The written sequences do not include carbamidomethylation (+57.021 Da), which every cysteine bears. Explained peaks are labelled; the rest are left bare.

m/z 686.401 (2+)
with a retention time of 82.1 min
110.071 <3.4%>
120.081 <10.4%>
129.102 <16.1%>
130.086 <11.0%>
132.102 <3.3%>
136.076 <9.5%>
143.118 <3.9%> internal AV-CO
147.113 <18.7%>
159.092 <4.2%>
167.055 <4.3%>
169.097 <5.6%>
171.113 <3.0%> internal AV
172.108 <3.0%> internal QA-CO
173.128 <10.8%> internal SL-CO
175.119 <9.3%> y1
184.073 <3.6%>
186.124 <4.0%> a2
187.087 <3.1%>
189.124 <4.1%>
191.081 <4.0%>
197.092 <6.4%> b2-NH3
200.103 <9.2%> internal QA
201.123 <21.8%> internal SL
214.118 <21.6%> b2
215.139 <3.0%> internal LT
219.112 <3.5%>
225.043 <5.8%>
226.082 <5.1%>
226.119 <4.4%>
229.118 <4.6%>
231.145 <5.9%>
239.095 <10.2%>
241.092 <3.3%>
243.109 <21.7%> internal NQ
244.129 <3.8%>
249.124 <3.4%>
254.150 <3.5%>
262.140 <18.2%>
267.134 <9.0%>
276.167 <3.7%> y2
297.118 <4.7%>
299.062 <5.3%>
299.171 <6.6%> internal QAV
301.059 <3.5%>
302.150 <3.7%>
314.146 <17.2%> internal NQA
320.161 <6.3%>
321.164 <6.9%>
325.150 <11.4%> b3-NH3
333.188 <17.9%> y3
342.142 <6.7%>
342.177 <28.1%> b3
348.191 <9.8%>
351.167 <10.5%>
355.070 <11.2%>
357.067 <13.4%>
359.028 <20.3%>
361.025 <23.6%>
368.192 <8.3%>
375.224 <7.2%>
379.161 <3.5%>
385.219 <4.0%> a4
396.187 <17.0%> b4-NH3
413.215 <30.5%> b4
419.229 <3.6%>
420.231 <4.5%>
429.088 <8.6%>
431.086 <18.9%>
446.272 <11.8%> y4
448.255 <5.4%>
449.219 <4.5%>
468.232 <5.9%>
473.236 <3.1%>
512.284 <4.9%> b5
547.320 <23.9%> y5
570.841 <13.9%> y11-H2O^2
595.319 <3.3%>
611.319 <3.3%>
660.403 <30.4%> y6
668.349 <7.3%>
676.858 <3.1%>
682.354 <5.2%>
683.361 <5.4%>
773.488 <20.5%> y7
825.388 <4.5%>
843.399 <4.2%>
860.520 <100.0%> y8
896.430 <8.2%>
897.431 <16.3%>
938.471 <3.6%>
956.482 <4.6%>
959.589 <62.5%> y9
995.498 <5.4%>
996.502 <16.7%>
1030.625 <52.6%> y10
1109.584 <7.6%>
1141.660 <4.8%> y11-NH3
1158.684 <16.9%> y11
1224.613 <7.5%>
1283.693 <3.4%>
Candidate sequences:
1. VNQAVSLLTIGTR: very strong, 99%
Mods: none; Calculated monoisotopic mass: 1370.7882 Da; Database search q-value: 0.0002; From protein: 40s ribosomal protein s5-1 (A0A0F7SQ88); Protein positions: 151-163; Species: Phaffia rhodozyma; Order not shown by the fragments: V1-N2

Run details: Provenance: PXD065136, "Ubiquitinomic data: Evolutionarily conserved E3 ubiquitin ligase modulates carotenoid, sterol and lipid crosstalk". Derived from Phaffia rhodozyma. Sample conditions: strain: CBS 6938; genotype: wild type; material: cells; time: 12 h culture; extract: K-ε-GG ubiquitin remnant peptide enrichment. Proteins were proteolysed with trypsin. The spectra come from Q Exactive HF-X, and fragmentation was by HCD.